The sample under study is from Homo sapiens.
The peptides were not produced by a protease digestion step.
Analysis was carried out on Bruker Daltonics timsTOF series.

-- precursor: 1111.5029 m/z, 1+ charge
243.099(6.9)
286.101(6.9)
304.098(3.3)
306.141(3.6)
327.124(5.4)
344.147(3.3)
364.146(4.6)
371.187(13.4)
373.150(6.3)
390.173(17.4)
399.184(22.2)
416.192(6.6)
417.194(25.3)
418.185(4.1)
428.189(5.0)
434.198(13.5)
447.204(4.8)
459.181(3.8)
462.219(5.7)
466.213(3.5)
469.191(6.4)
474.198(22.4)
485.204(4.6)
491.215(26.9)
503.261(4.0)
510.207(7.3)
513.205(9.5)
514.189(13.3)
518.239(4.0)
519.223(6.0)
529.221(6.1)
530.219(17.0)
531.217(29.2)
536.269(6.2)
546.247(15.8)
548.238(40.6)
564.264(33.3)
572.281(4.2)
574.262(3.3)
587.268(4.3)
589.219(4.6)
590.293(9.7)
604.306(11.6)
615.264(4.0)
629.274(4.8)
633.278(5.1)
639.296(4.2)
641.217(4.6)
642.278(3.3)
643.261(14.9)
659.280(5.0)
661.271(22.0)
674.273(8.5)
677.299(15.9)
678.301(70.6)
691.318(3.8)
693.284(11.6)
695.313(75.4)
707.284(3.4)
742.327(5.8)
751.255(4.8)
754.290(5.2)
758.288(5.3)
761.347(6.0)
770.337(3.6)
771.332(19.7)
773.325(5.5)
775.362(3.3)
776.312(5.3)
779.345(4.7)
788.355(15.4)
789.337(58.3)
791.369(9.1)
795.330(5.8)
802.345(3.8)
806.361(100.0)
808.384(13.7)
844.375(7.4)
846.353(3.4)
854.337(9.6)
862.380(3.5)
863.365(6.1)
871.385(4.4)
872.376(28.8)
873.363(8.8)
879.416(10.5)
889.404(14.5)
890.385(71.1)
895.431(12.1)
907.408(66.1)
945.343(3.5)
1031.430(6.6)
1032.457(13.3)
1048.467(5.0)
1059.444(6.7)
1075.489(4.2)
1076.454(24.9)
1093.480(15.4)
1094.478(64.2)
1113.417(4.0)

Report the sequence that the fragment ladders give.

The precursor, m/z 1111.5029 with charge state 1+, has neutral mass 1110.496 Da.

With water plus a proton (19.018) as the starting point, the y ladder from the C-terminus reads:
y2 306.141: +287.123 = a gap, perhaps M + R, or T + W
y3 434.198: +128.057 = Q
y4 548.238: +114.040 = N
y5 695.313: +147.075 = F
y6 808.384: +113.071 = L/I
y7 895.431: +87.047 = S
Spacing between the final y ion and MH+: 216.07 = a gap, perhaps D + T, or E + S

b-ion ladder, read starting at the N-terminus, from a single proton (1.007):
b? 417.194: +416.187 = unidentified residues
b? 564.264: +147.070 = F
b? 678.301: +114.037 = N
b? 806.361: +128.060 = Q
b? 907.408: +101.047 = T
Subtract the last b ion from the whole peptide (MH+, less water): 186.08 = W

These steps get as far as [gap 216.07]SLFNQTW, leaving the gaps open. L = Leu or Ile.

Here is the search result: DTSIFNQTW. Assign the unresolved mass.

216.07: DT, 216.075 by calculation
Whole peptide: calculated 1110.498 Da, measured 1110.496.

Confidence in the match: high
Assigned peaks: 306.14 = y2+, 390.17 = internal FNQ, 399.18 = b4-H2O+, 416.19 = y3-H2O+, 417.19 = b4+, 434.20 = y3+, 491.22 = internal FNQT, 503.26 = internal IFNQ, 531.22 = y4-NH3+, 536.27 = a5+, 546.25 = b5-H2O+, 548.24 = y4+, 564.26 = b5+, 661.27 = b6-NH3+, 677.30 = y5-H2O+, 678.30 = b6+, 695.31 = y5+, 788.36 = b7-H2O+, 789.34 = b7-NH3+, 791.37 = y6-NH3+, 806.36 = b7+, 808.38 = y6+, 879.42 = a8+, 889.40 = b8-H2O+, 890.39 = b8-NH3+, 895.43 = y7+, 907.41 = b8+, 1093.48 = p-H2O+, 1094.48 = p-NH3+